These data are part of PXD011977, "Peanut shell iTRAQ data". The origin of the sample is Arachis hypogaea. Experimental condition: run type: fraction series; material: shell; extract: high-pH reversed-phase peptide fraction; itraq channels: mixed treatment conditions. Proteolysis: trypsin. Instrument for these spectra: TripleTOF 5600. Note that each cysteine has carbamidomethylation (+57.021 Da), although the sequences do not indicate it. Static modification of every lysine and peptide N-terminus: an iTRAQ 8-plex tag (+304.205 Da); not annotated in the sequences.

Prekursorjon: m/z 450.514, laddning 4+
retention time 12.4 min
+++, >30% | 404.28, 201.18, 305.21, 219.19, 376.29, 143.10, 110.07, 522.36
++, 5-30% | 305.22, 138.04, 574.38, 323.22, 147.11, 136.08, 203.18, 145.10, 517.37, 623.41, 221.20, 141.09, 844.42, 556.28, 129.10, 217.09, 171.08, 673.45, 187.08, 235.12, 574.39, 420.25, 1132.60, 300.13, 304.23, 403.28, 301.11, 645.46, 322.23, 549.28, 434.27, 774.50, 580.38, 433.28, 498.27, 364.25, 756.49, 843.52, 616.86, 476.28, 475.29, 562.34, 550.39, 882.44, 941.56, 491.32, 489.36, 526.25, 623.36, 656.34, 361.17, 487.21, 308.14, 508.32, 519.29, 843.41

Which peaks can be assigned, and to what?
522.36 is y2+, 623.41 is y3+, 404.28 is b1+, 517.37 is b2+, 574.39 is b3+, 673.45 is b4+, 774.50 is b5+, 756.49 is b5-H2O+, 843.52 is b6-H2O+, 376.29 is a1+, 489.36 is a2+, 645.46 is a4+

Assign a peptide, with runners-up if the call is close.
VIGVTSEGETAK [0.99]

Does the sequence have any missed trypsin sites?
There are none.